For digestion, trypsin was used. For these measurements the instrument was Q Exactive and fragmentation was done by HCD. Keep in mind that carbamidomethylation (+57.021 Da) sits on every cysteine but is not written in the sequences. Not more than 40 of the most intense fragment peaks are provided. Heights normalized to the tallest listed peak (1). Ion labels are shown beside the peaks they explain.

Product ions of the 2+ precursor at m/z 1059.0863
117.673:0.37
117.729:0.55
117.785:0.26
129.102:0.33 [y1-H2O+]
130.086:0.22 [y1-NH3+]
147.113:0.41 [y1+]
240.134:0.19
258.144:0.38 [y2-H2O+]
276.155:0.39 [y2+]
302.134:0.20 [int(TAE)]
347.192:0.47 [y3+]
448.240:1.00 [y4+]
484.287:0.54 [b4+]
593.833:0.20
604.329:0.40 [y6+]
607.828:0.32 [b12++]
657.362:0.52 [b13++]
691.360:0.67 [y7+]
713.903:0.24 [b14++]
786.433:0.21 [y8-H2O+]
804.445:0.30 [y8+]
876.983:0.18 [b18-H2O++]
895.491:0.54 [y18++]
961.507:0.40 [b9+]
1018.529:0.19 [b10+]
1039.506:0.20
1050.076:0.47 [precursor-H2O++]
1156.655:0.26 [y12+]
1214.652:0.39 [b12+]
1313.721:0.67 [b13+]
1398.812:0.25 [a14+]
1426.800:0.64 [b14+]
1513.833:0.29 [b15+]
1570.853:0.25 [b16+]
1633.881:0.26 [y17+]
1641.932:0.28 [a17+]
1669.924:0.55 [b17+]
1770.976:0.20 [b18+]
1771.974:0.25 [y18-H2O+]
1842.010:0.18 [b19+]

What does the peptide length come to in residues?
Number of residues: 21.

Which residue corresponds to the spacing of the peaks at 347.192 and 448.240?
The two peaks differ by 101.048; this matches threonine (T), residue mass 101.048.

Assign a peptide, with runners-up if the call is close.
VLDRPGPPEGPVVISGVTAEK
Est. probability: 99%
Next best: nothing close